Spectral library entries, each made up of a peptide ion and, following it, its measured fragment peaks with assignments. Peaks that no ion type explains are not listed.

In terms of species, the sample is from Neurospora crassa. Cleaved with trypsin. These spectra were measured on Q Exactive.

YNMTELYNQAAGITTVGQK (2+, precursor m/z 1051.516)
129.103	39	y1-H2O
130.087	21	y1-NH3
136.076	88	Imm-Y
147.113	51	y1
261.087	18	b2-NH3
278.114	100	b2
313.190	22	AAGI internal
332.194	76	y3
344.182	21	TEL internal
431.264	31	y4
532.314	29	y5
633.366	52	y6
803.470	29	y8
874.503	37	y9
945.541	32	y10
Certainty: 99%

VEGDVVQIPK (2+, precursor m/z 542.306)
101.072	8	Imm-Q
102.056	25	Imm-E
129.103	36	y1-H2O
147.114	15	y1
199.145	9	VV internal
201.124	100	a2
226.155	11	y2-H2O
228.135	20	VQ internal
229.119	37	b2
244.166	70	y2
272.125	26	GDV internal
302.100	7	EGD internal
327.202	17	VVQ internal
357.250	12	y3
371.194	17	GDVV internal
373.173	7	a4
383.156	10	b4-H2O
401.168	8	b4
482.227	12	b5-H2O
485.307	8	y4
584.372	12	y5
855.498	15	y8
Certainty: 99%

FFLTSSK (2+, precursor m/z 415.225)
120.081	100	Imm-F
129.103	32	y1-H2O
130.087	13	y1-NH3
147.113	32	y1
234.146	9	y2
267.149	17	a2
321.178	12	y3
422.226	9	y4
535.313	11	y5
Certainty: 99%